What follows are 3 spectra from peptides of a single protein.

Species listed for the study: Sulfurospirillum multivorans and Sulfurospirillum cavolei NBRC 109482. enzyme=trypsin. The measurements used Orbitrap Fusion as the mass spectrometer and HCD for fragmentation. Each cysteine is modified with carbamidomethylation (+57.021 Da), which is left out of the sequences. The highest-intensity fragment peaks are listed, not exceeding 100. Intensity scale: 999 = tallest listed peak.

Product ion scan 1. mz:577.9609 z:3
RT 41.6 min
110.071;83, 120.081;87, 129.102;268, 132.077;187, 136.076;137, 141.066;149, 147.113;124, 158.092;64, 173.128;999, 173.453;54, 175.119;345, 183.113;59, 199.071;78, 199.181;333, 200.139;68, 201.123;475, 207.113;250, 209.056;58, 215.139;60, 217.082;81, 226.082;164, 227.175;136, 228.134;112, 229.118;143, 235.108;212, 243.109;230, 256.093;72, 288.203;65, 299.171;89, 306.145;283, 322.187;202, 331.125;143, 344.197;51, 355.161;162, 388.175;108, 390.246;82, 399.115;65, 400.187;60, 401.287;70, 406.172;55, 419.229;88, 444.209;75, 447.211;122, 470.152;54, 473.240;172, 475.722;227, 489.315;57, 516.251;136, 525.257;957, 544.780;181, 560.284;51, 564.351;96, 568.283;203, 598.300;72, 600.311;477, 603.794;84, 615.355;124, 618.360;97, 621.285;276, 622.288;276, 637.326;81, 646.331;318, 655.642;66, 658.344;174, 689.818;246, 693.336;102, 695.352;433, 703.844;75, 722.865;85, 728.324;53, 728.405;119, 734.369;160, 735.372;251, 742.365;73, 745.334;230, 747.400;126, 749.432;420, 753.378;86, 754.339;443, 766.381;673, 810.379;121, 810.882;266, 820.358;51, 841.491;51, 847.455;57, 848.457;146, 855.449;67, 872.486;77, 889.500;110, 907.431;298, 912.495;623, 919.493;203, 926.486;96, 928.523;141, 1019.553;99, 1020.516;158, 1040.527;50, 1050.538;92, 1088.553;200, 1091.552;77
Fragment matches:
- y1, 175.12
- y5, 600.31
- y6, 728.41
- y7, 841.49
- y8, 928.52
- y9, 1088.55
- y9^2+, 544.78
- y11^2+, 658.34
- y12^2+, 722.87
- y13^2+, 766.38
- b2, 201.12
- y1-17, 158.09
- b2-18, 183.11
- a2, 173.13
- internal SEN, 331.13
- internal LSEN, 444.21
Best candidate: SLSENICSLKPNVDR [0.99]
Apparently also in the isolation window: NQYGQYLIR (2+, m/z 577.80): b2 243.11, y2 288.20, y3 401.29, b3 406.17, y4 564.35, y6 749.43, y7 912.50

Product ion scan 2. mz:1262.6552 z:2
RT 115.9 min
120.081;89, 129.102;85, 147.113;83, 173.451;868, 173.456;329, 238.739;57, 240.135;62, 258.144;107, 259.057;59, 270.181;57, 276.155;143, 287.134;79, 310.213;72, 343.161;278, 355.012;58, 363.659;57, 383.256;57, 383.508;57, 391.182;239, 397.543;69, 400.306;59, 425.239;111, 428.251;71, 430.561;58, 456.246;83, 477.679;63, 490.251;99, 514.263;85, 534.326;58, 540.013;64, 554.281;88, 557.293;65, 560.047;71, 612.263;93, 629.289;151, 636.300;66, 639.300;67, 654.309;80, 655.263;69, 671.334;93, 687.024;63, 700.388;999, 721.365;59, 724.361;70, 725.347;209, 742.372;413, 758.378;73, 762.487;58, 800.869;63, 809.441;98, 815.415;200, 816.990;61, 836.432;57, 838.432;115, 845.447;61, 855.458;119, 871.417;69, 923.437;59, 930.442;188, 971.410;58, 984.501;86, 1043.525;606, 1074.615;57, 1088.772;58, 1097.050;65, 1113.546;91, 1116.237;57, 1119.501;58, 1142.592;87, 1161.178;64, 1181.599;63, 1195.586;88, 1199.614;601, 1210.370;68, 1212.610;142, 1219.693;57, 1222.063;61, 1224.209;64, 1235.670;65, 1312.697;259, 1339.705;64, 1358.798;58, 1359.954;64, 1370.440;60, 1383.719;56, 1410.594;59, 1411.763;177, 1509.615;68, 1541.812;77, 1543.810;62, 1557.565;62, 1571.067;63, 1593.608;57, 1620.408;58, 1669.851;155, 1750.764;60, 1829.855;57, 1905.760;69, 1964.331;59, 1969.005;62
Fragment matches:
- y1, 147.11
- y2, 276.16
- y3, 391.18
- y4, 490.25
- y6, 700.39
- y7, 815.42
- y8, 930.44
- y9, 1043.53
- y10, 1142.59
- y11, 1199.61
- y12, 1312.70
- y13, 1411.76
- y15, 1669.85
- b3, 343.16
- b4, 456.25
- b5, 557.29
- b6, 671.33
- b7, 742.37
- b8, 855.46
- b9, 984.50
- b10, 1113.55
- b11, 1212.61
- y1-18, 129.10
- y2-18, 258.14
- y11-18, 1181.60
- b6-17, 654.31
- b7-18, 724.36
- b7-17, 725.35
- b8-17, 838.43
- b11-17, 1195.59
- a4, 428.25
- internal VLG, 270.18
- internal TNA, 287.13
- internal PLV, 310.21
- internal DPLV, 425.24
- internal PLVDE, 554.28
Best candidate: IDNITNAIEEVLGVLDDPLVDEK [0.99]

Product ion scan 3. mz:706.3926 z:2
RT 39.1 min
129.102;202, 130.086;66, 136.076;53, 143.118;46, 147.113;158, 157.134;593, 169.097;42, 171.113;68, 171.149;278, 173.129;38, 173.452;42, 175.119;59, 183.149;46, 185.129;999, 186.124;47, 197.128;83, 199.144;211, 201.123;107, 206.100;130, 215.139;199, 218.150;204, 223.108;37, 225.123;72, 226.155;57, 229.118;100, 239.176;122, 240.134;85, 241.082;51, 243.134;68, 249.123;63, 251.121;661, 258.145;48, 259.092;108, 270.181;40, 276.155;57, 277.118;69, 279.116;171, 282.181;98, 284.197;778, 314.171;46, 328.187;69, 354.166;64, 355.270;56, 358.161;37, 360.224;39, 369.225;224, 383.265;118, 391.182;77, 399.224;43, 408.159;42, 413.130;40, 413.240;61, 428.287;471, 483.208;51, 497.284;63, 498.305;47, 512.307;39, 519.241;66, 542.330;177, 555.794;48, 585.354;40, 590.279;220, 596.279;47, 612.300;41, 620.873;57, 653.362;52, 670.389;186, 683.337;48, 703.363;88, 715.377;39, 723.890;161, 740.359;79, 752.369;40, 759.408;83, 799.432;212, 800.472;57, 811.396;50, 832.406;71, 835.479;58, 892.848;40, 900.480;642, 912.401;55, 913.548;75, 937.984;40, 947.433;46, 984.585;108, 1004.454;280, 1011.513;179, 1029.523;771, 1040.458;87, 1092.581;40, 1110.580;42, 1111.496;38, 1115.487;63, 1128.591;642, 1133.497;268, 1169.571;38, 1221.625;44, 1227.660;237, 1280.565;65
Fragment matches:
- y1, 147.11
- y2, 218.15
- y4, 428.29
- y5, 542.33
- y6, 670.39
- y7, 799.43
- y8, 900.48
- y9, 1029.52
- y10, 1128.59
- y11, 1227.66
- b2, 185.13
- b3, 284.20
- b4, 383.27
- b5, 512.31
- y1-18, 129.10
- y1-17, 130.09
- y2-17, 201.12
- y6-17, 653.36
- y9-18, 1011.51
- y10-18, 1110.58
- y10-18^2+, 555.79
- a2, 157.13
- a4, 355.27
- internal VV-28, 171.15
- internal VV, 199.14
- internal VE, 229.12
- internal PIA, 282.18
- internal VVE, 328.19
Best candidate: AIVVETEQNPIAK [0.99]
Apparently also in the isolation window: MFEGDEIAQDEK (2+, m/z 706.31): y2 276.16, b2 279.12, y3 391.18, b3 408.16, y4 519.24, y5 590.28, y6 703.36, y7 832.41, y8 947.43, y9 1004.45, y10 1133.50, y11 1280.57

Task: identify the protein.
Ribonuclease R (rnr, A0AA86AMK8, Sulfurospirillum multivorans).

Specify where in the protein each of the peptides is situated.
IDNITNAIEEVLGVLDDPLVDEK (159-181), SLSENICSLKPNVDR (289-303), AIVVETEQNPIAK (589-601).

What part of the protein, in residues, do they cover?
That is 51 of 648 residues, so 8%.